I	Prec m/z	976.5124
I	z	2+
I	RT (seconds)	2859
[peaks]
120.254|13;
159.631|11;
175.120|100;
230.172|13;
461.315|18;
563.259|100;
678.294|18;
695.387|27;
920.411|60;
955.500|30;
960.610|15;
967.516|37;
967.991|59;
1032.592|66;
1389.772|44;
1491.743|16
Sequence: [+304.2071]-RLTLEDLEDSWDR 90%
Elemental formula: C78[13C]7H135N21[15N]2O29; Calculated monoisotopic mass: 1950.9972 Da; Explained intensity: 84%; Bond coverage: 5 of 12; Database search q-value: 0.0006; Protein: Pre-mRNA-processing-splicing factor 8 (Prpf8, Q99PV0); Position in protein: 1402-1414; Neutral mass: 1951.010 Da
Assignments:
- y1, 175.120
- b1, 461.315
- y4, 563.259
- y5, 678.294
- b9++, 695.387
- y7, 920.411
- precursor-H2O++, 967.516
- precursor-NH3++, 967.991
- b6, 1032.592
- b9, 1389.772

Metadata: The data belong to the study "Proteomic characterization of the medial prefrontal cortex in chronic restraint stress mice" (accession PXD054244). Taxon: Mus musculus. Conditions of this sample: material: medial prefrontal cortex. enzyme=trypsin. The peptides were measured on Orbitrap Fusion Lumos.